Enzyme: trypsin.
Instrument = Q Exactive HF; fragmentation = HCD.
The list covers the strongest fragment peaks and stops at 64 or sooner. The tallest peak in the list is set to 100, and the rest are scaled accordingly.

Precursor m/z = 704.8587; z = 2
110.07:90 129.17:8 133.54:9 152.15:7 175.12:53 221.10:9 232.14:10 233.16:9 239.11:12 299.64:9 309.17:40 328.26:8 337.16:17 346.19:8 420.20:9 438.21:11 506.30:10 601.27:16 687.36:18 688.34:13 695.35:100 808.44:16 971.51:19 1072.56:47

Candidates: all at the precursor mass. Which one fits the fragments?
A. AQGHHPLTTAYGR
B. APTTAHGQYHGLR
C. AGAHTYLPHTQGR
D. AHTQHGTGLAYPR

Answer: C (AGAHTYLPHTQGR). The matched b and y ions number 2 for A, 1 for B, 9 for C and 3 for D.

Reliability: almost certain
Peak assignments:
H immonium 110.07
y1 175.12
int(HT-H2O) 221.10
y2 232.14
int(HT) 239.11
a4 309.17
b4 337.16
b5-H2O 420.20
b5 438.21
b6 601.27
y6 695.35
y7 808.44
y8 971.51
y9 1072.56